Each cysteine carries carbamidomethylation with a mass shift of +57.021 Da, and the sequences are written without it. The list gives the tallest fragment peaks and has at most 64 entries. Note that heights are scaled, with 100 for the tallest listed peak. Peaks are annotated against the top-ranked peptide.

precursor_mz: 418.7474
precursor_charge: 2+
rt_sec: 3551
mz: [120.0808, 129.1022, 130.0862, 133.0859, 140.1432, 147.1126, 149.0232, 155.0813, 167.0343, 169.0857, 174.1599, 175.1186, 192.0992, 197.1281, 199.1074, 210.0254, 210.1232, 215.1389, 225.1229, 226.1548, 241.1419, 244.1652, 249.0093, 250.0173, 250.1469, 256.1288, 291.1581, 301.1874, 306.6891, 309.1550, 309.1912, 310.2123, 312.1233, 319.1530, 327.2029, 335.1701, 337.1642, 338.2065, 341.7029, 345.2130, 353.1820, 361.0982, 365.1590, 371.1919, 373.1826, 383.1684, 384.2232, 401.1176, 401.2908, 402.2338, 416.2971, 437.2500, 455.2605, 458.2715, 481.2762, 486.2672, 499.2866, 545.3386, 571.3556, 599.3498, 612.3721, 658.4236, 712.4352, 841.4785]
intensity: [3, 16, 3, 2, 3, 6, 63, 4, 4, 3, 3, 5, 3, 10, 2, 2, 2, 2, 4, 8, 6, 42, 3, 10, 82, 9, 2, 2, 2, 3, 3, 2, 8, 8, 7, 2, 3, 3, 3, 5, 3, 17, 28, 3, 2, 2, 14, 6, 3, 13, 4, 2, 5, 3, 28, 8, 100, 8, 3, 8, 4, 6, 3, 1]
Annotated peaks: 147.11 = y1 | 244.17 = y2 | 345.21 = y3 | 402.23 = y4 | 499.29 = y5 | 250.15 = y5(2+) | 612.37 = y6 | 306.69 = y6(2+) | 225.12 = b2 | 338.21 = b3 | 129.10 = y1-H2O | 130.09 = y1-NH3 | 226.15 = y2-H2O | 327.20 = y3-H2O | 384.22 = y4-H2O | 481.28 = y5-H2O | 241.14 = y5-H2O(2+) | 197.13 = a2 | 310.21 = a3 | 155.08 = internal PG | 199.11 = internal TP | 256.13 = internal PGT | 353.18 = internal PGTP
Sequence: (pyro)-QLLPGTPK, 99%
PTMs: cyclisation to pyroglutamate on the N-terminus
Molecular formula: C39H65N9O11
Monoisotopic mass: 835.4804 Da
Share of listed intensity explained: 60%
Bond coverage: 6 of 7
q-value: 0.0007
Measured neutral mass: 835.480 Da
Order not fixed by the main ion series: Q1-L2

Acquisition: Digestion protease: trypsin. MS instrument: Q Exactive HF.